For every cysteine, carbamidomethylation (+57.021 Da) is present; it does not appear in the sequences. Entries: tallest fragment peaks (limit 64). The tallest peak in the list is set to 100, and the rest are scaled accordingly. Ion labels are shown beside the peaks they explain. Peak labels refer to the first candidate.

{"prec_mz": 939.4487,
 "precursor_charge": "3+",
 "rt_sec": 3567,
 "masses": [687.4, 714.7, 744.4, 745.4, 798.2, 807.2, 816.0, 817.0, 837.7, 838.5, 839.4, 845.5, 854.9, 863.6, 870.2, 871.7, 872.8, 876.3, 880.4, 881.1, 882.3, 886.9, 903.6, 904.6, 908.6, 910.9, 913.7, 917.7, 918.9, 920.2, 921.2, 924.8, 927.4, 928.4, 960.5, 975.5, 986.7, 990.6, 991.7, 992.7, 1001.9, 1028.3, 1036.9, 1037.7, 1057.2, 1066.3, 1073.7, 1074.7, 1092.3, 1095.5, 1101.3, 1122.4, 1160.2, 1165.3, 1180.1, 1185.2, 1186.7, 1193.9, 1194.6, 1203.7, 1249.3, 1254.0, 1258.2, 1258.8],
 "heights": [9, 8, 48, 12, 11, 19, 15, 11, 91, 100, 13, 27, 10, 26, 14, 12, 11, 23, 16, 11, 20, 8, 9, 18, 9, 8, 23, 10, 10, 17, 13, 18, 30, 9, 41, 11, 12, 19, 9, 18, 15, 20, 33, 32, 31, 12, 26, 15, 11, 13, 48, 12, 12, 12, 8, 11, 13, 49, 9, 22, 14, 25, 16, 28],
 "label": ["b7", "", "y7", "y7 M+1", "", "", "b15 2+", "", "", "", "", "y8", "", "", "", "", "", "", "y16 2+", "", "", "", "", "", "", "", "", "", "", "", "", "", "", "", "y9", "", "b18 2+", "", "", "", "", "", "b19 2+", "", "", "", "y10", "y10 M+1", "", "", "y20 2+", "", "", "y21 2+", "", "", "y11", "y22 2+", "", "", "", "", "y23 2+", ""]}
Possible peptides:
  DSVEGQAQLEGMHFTIIDTPGMVQGR [confident, 99%]
Modified residues: none
Mass error: -0.9 ppm
Bonds covered: 11 of 25
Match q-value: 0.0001
Observed mass: 2815.324 Da
Stretches of unproven order: D1-V3, Q8-E10, G11-T15, P20-R26

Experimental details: Source species: Trypanosoma brucei brucei TREU927. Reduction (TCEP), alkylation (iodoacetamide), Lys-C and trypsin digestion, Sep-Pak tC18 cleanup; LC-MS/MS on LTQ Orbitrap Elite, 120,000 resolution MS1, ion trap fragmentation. The sample: strain: TREU927; material: affinity-purified mitoribosomal small subunit assembly intermediate. The peptides come from proteins digested with trypsin. Instrument used: LTQ Orbitrap Elite. Fragment m/z values are accurate only to about 0.5.